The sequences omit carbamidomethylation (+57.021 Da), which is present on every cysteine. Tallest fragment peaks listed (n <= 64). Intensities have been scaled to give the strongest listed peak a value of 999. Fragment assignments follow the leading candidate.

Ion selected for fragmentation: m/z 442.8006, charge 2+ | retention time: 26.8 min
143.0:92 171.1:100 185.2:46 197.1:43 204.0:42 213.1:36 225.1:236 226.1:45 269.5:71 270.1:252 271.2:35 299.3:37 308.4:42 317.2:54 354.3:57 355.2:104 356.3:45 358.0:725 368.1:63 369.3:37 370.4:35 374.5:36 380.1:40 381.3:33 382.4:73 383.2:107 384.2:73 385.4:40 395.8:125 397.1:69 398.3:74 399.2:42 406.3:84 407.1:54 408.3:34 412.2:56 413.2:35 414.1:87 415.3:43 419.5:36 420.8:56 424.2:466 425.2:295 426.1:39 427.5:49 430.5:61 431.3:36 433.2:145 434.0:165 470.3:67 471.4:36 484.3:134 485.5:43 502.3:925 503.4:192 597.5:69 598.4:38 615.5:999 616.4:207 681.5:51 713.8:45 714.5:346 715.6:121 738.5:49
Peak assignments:
y(3) +LGK 317.2
y(5) +GK 502.3
y(6) +L 615.5
y(7) +V 714.5
y(7)^2 358.0
b(2) +GL 171.1
b(3) +V 270.1
b(4) +L 383.2
b(7) +GKL 681.5
b(8) +G 738.5
y(5)-H2O 484.3
a(2) 143.0
a(5) 412.2
p-H2O^2 434.0
y(5)-H2O 13C 485.5
y(5) 13C 503.4
y(6) 13C 616.4
y(7) 13C 715.6
Likeliest peptide: GLVLGKLGK (0.99)
Mods: none
Monoisotopic mass: 883.5855 Da
Matched intensity: 58%
Bonds covered: 6 of 8
Order taken from the database: G1-L2, G5-K6

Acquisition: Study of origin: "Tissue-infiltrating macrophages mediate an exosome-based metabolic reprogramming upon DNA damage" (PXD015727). Taxonomy: Mus musculus. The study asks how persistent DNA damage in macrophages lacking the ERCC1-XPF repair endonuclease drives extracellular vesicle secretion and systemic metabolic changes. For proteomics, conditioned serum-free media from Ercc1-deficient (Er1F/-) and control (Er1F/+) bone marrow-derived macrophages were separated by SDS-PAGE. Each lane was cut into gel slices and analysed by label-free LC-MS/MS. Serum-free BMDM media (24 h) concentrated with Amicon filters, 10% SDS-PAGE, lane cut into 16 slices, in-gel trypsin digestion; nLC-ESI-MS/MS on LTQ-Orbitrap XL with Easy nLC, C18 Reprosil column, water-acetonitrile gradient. Experimental condition: run type: fraction series; material: bone marrow-derived macrophage conditioned medium; medium: serum-free medium; time: 24 hours culture; extract: SDS-PAGE gel slices, in-gel trypsin digest. Digestion enzyme: trypsin. The fragment scans are low resolution (about ±0.5 m/z).